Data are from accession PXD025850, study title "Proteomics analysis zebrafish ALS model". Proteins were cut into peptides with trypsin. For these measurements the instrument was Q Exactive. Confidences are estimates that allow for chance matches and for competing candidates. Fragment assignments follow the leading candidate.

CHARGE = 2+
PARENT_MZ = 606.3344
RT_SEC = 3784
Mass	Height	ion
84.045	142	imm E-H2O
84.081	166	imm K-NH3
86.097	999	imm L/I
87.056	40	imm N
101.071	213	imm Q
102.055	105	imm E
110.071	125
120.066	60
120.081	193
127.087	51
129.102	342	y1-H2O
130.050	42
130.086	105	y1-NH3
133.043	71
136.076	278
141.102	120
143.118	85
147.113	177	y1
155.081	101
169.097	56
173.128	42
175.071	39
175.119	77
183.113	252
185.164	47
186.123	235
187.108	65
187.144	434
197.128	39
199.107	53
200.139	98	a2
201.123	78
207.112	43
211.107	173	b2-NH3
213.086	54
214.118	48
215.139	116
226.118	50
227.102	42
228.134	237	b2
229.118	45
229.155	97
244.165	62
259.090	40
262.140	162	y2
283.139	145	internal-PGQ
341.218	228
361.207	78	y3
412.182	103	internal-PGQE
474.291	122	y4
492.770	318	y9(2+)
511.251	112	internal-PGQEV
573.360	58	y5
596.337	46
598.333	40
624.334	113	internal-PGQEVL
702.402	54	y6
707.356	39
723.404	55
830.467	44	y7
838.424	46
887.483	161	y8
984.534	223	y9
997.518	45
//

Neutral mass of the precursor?
1210.654 Da, calculated as (m/z − 1.00728) × 2.

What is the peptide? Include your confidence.
LNPGQEVLVDK (prob. 99%)

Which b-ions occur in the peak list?
b2.

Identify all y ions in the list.
y1, y2, y3, y4, y5, y6, y7, y8 and y9.

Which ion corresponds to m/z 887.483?
The peak at m/z 887.483 is y8: the last 8 residues (GQEVLVDK), charge 1+.

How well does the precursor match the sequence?
Expected m/z 606.3352; deviation -1.2 ppm.